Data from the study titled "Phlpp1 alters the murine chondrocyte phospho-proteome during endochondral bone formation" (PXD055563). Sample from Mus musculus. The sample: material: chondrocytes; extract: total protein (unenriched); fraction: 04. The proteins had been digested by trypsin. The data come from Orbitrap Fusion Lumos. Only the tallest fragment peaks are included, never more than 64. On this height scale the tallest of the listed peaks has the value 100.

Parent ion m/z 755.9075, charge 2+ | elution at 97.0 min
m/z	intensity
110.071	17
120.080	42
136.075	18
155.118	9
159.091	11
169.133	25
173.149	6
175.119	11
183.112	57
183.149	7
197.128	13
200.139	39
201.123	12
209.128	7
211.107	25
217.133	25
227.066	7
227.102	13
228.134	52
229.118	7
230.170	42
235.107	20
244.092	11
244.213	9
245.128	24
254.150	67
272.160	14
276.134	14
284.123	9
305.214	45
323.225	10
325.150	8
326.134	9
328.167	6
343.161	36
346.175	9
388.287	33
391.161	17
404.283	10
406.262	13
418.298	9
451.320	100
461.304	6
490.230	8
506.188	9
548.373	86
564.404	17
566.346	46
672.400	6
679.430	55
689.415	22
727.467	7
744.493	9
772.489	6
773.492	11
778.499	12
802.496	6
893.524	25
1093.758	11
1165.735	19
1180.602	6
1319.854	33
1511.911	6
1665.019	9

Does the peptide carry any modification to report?
Yes, this peptide carries a TMTpro tag on K10.

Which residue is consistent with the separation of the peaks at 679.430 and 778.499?
The two peaks differ by 99.069; this matches valine (V), residue mass 99.068.

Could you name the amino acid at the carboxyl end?
Lysine (K)

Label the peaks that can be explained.
y1 +K[TMTpro] at 451.32, y2 +D at 566.35, y3 +L at 679.43, y4 +V at 778.50, y5 +D at 893.52, b2 +NL at 228.13, b3 +D at 343.16, b4 +F at 490.23, b2-NH3 at 211.11, b3-H2O at 325.15, b3-NH3 at 326.13, a2 at 200.14, internal-DFQ at 391.16, internal-DFQD at 506.19, F immonium at 120.08, cleaved tag at 305.21

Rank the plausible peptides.
1. NLDFQDVLDK[TMTpro], probability 0.99